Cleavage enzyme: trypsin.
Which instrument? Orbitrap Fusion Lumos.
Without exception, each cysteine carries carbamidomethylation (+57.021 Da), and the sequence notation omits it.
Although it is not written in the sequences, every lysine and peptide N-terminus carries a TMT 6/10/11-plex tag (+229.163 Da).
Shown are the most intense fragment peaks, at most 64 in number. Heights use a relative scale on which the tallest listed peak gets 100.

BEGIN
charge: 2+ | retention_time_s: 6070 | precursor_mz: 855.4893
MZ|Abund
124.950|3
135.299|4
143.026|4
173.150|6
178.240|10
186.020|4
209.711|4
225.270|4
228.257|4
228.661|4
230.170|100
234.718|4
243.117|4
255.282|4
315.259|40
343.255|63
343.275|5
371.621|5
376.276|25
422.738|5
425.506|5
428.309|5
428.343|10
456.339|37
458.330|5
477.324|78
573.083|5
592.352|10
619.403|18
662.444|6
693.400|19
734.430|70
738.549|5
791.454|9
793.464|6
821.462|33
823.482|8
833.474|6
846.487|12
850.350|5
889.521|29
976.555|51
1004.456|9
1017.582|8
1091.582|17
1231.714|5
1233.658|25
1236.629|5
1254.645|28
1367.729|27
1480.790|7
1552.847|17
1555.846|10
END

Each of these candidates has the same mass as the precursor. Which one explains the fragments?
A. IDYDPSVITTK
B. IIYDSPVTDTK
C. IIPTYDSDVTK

IIYDSPVTDTK (B).

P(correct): 0.99
Peak annotations:
mz,ion
230.170,whole tag
477.324,y2+
734.430,b4+
343.255,b1+
976.555,y7+
315.259,a1+
456.339,b2+
821.462,b5+
889.521,y6+
1254.645,y9+
1367.729,y10+
376.276,y1+
1233.658,b9+
693.400,y4+
619.403,b3+
1091.582,y8+
846.487,p-H2O++
592.352,y3+
428.343,a2+
1017.582,b7+
793.464,a5+
1236.629,y9-H2O+